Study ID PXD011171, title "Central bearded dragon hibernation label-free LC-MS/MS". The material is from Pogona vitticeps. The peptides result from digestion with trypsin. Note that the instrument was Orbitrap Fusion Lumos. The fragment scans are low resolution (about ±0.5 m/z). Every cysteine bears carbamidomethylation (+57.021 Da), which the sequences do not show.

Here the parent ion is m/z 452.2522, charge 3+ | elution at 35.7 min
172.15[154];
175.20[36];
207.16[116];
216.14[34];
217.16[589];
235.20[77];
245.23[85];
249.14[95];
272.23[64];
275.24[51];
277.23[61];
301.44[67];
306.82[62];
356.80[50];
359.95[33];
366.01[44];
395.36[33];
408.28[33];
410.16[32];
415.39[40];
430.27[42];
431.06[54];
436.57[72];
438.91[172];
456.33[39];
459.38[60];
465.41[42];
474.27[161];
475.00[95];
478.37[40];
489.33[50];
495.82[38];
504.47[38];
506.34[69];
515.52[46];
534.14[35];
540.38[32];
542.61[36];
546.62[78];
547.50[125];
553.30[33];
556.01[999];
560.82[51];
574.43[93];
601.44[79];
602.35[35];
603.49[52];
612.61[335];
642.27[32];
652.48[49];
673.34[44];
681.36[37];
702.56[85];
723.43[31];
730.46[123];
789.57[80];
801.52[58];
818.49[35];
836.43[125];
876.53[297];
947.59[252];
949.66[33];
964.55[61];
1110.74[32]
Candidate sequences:
1. MIYASSKDALKK [50%]
2. MIYASSKDAIKK [50%]
Observed mass: 1353.735 Da
Assignments for the first candidate: y10++ = 556.01, a2 = 217.16, y11++ = 612.61, y8 = 876.53, y9 = 947.59, y8++ = 438.91, y9++ = 474.27, y5 = 574.43, y6 = 702.56, b2 = 245.23, y7 = 789.57, y4 = 459.38, y2 = 275.24, y7++ = 395.36, b3 = 408.28, y10 = 1110.74